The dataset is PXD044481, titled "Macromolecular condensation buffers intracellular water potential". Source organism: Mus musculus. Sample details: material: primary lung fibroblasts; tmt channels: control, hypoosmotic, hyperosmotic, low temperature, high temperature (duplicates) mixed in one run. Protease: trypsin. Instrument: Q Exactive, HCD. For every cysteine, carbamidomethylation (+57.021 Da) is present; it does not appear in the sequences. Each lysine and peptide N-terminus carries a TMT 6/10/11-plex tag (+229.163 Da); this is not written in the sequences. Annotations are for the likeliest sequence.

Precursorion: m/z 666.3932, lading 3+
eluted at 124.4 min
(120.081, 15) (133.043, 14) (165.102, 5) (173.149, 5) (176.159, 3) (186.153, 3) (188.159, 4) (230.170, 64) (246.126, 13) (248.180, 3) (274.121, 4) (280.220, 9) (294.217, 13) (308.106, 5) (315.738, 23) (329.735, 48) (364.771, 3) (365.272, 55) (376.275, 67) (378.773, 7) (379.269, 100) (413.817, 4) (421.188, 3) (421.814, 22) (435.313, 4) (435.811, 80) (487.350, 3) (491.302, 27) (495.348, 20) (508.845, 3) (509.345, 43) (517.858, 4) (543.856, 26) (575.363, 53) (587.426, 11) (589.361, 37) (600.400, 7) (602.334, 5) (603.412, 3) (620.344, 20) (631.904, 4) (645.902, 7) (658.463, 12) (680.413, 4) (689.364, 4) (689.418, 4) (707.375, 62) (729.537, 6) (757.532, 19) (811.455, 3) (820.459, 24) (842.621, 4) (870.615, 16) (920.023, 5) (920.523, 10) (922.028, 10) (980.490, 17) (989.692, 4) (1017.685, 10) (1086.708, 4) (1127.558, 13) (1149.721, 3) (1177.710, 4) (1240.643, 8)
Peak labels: 376.275 (y1); 491.302 (y2); 620.344 (y3); 707.375 (y4); 820.459 (y5); 980.490 (y6); 1127.558 (y7); 1240.643 (y8); 587.426 (b1); 294.217 (b1²⁺); 658.463 (b2); 329.735 (b2²⁺); 757.532 (b3); 379.269 (b3²⁺); 870.615 (b4); 435.811 (b4²⁺); 1017.685 (b5); 509.345 (b5²⁺); 1177.710 (b6); 589.361 (b6²⁺); 645.902 (b7²⁺); 689.418 (b8²⁺); 811.455 (b10²⁺); 602.334 (y3-H2O); 689.364 (y4-H2O); 680.413 (b8-H2O²⁺); 729.537 (a3); 842.621 (a4); 989.692 (a5); 1149.721 (a6); 246.126 (int(CL-CO)); 274.121 (int(CL)); 308.106 (int(FC)); 421.188 (int(LFC)); 120.081 (immonium F); 133.043 (immonium C(cam)); 230.170 (cleaved tag)
Proposed sequence: KAVLFCLSEDK
Confidence: 99%
Formula: C82[13C]12H156N17[15N]3O24S; Theoretical neutral mass: 1996.1636 Da; Error: -2.9 ppm; Backbone bonds with an ion: 10 of 10; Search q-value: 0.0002; Source protein: Cofilin-1 (Cfl1, P18760); Taxon: Mus musculus; Stretches of unproven order: none